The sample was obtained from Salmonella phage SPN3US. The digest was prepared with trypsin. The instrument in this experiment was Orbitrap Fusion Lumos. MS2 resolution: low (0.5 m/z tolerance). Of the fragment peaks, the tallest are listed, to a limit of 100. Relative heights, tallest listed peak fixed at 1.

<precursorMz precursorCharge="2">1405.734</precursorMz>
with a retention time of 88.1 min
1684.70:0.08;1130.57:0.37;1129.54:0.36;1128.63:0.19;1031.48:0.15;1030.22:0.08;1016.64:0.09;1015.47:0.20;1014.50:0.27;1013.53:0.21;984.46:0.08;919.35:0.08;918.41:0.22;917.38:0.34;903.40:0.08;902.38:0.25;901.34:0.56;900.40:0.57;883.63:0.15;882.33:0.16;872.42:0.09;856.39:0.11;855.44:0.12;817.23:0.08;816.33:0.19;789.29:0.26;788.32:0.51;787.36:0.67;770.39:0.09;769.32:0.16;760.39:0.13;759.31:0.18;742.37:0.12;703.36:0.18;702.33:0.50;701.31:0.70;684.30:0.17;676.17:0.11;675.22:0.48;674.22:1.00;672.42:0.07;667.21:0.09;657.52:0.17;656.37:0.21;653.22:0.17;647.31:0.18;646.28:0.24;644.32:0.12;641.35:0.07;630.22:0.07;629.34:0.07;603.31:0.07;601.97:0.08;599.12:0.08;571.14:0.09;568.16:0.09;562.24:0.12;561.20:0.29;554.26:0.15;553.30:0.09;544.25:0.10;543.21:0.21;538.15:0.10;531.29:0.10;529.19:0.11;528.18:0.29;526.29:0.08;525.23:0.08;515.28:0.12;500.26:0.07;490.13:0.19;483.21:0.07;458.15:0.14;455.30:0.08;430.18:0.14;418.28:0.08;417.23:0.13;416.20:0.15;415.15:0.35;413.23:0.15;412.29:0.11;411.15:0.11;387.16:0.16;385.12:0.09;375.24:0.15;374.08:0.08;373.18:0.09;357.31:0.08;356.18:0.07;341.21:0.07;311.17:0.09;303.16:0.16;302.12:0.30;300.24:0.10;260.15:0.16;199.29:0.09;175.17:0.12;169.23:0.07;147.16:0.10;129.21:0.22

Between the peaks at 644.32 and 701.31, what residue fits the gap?
It works out to 56.99, which fits glycine (G) (residue mass 57.02).

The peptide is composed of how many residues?
26 residues in total.

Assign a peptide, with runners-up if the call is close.
1. MKDDAIIILDPVNQDVITDGLNNGVK: firm

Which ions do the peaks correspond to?
147.16 y1; 303.16 y3; 531.29 y5; 644.32 y6; 701.31 y7; 816.33 y8; 917.38 y9; 1129.54 y11; 260.15 b2; 375.24 b3; 490.13 b4; 561.20 b5; 674.22 b6; 787.36 b7; 900.40 b8; 1013.53 b9; 1128.63 b10; 684.30 y7-NH3; 543.21 b5-H2O; 769.32 b7-H2O; 882.33 b8-H2O; 646.28 a6; 759.31 a7; 872.42 a8; 562.24 b5 13C; 675.22 b6 13C; 817.23 y8 13C; 918.41 y9 13C

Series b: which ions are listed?
b2, b3, b4, b5, b6, b7, b8, b9 and b10.

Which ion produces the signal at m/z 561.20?
The ion b5 gives the peak at m/z 561.20; it corresponds to the first 5 residues (MKDDA), charge 1+.